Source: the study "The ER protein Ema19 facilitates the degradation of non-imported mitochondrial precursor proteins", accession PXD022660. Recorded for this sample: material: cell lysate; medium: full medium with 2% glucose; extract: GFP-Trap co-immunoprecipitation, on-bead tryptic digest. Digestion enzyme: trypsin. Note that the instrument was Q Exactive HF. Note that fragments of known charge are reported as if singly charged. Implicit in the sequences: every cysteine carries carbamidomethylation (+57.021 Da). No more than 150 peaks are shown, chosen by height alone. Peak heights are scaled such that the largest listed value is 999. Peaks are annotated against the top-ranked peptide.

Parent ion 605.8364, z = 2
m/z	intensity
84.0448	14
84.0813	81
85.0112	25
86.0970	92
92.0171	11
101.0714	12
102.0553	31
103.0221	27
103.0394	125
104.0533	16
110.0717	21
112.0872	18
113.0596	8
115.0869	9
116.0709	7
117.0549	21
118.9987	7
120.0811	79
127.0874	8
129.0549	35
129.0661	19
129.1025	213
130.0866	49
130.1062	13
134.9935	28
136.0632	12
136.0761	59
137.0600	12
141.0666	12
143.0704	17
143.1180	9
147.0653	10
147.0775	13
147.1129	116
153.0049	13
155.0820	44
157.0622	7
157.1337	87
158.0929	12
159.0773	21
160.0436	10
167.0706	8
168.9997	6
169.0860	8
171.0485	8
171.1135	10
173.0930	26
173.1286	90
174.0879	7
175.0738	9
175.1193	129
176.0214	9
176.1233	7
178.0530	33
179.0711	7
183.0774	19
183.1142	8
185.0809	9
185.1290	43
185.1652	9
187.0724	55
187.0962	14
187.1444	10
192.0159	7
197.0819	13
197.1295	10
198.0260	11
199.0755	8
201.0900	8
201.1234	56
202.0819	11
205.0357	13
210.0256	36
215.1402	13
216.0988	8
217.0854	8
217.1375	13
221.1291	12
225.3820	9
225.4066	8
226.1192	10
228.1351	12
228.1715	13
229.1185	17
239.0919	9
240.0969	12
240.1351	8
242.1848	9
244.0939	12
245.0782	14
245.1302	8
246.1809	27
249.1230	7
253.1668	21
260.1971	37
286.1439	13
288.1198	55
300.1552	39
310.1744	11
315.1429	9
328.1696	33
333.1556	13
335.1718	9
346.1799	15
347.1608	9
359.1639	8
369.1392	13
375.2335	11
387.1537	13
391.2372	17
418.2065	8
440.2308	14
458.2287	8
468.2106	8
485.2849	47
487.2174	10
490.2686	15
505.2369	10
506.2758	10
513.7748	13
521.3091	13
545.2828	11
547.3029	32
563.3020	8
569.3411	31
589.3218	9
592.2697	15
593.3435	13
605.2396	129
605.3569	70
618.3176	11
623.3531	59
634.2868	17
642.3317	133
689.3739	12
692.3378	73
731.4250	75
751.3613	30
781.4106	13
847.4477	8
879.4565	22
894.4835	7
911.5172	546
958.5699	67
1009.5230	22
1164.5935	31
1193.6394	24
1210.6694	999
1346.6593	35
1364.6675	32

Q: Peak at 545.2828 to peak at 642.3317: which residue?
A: Gap: 97.0489 | Match: proline (P) | Residue mass: 97.0528

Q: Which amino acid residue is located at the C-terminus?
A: R, that is, arginine.

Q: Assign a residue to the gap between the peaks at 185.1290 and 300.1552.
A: It works out to 115.0262, which fits aspartate (D) (residue mass 115.0269).

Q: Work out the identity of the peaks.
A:
- y1 +R, 175.1193
- y5, 545.2828
- y6 +P, 642.3317
- y8 +LR, 911.5172
- y9 2+ +D, 513.7748
- b2 +AL, 185.1290
- b3 +D, 300.1552
- b5 +LR, 569.3411
- y1-NH3, 158.0929
- y7-NH3, 781.4106
- y8-NH3, 894.4835
- y9-NH3, 1009.5230
- a2, 157.1337
- p, 1210.6694
- immonium Q-NH3, 84.0448
- immonium L/I, 86.0970
- immonium Q, 101.0714
- immonium R-NH3, 112.0872
- y1 isotope, 176.1233

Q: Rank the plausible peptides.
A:
1. ALDLRPGQGQR (95%)

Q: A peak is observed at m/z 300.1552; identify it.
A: For m/z 300.1552, the assignment is b3: the first 3 residues (ALD), charge 1+.

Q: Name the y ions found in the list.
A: y1, y5, y6, y8 and y9.

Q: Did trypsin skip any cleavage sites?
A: Missed cleavages: none.

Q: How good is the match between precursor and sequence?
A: The computed m/z is 605.8362; the error is therefore +0.4 ppm.